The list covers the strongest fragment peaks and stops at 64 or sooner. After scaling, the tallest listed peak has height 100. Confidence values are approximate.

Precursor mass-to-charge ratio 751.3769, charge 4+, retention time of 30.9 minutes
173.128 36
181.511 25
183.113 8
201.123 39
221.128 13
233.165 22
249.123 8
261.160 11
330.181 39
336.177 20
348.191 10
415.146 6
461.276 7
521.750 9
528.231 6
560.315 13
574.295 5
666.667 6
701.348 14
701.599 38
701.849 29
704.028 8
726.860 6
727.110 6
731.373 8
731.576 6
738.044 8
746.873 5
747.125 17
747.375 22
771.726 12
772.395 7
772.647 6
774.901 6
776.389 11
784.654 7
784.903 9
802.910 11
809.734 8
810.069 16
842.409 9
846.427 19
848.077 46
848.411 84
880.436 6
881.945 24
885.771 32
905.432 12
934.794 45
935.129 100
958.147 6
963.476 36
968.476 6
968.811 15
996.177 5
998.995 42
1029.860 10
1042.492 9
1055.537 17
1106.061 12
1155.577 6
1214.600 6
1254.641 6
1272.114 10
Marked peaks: a2 173.128, b2-H2O 183.113, b2 201.123, TF-CO internal 221.128, FL-CO internal 233.165, TF internal 249.123, FL internal 261.160, b3-H2O 330.181, b3 348.191, b4 461.276, y9²⁺ 521.750, y5 560.315, y26⁴⁺ 701.348, y26⁴⁺ 13C 701.599, y26⁴⁺ 13C2 701.849, y20³⁺ 704.028, p-H2O⁴⁺ 746.873, p-NH3⁴⁺ 747.125, p-NH3⁴⁺ 13C 747.375, y7 776.389, y15²⁺ 802.910, y23³⁺ 809.734, y23³⁺ 13C 810.069, y16²⁺ 846.427, y24³⁺ 848.077, y24³⁺ 13C 848.411, y17²⁺ 881.945, y25³⁺ 885.771, y8 905.432, y26³⁺ 934.794, y26³⁺ 13C 935.129, y18²⁺ 963.476, y27³⁺ 968.476, y27³⁺ 13C 968.811, y19²⁺ 998.995, y9 1042.492, y20²⁺ 1055.537, y21²⁺ 1106.061, y10 1155.577, y11 1254.641
Match: VTFLDDTTLAYASGHGVVLHETDSGLQR (prob. 99%)
Chemical formula: C131H204N36O45
Precursor error: +0.1 ppm
Bonds covered: 18 of 27
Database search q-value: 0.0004
Source protein: Cilia- and flagella-associated protein 43 (CHLRE_08g374700v5, A0A2K3DHL8)
Position in protein: 15-42
Protein's organism: Chlamydomonas reinhardtii
Measured neutral mass: 3001.478 Da

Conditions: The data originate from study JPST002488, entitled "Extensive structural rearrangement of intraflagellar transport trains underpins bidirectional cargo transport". Material from Chlamydomonas reinhardtii was analysed. The sample: strain: CC-4422 (dhc1b-3, mt+); genotype: dhc1b-3 temperature-sensitive dynein-2 heavy chain mutant; material: cilia; treatment: 34 °C for 10 hours, in situ DSSO cross-linking; medium: Tris-acetate-phosphate (TAP); extract: DSSO cross-linked peptides, size exclusion chromatography fraction; fraction: SEC A4. Protease: trypsin. Spectra were acquired on Orbitrap Eclipse.